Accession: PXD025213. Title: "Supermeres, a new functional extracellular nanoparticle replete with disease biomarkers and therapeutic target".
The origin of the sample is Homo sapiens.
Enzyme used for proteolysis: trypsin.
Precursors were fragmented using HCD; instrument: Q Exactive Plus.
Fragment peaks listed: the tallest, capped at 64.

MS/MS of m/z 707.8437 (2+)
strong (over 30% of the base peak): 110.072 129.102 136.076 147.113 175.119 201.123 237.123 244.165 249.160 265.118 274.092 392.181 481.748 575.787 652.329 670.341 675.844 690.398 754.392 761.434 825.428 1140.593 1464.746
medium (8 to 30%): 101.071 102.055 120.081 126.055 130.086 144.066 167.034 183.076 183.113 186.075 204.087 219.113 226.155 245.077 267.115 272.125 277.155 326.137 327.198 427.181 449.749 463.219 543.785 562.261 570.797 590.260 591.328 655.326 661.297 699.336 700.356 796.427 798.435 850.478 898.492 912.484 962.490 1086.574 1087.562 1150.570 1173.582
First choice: TYSTHAVVM[+15.9949]YAR [very strong]
PTMs: oxidation on M9 | Molecular formula: C62H95N17O19S | Mass error: +1.2 ppm | Intensity explained: 45% | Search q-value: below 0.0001 | Protein: Protocadherin Fat 1 (FAT1, Q14517) | Residues: 3861-3872 | Organism: Homo sapiens | Neutral mass: 1413.673 Da | Order not shown by the fragments: T1-Y2, S3-T4, V8-A11
Peaks accounted for:
- a2, 237.123
- imm(Y), 136.076
- imm(H), 110.072
- prec-CH4SO^2, 675.844
- y7-CH4SO, 761.434
- y6-CH4SO, 690.398
- y7, 825.428
- y1, 175.119
- y8^2, 481.748
- b2, 265.118
- y6, 754.392
- y10^2, 575.787
- y8-CH4SO, 898.492
- y10-CH4SO, 1086.574
- b6, 661.297
- y8, 962.490
- y5, 655.326
- y5-CH4SO, 591.328
- y8-CH4SO^2, 449.749
- prec-NH3^2, 699.336
- a5, 562.261
- y10-CH4SO^2, 543.785
- y10, 1150.570
- b5, 590.260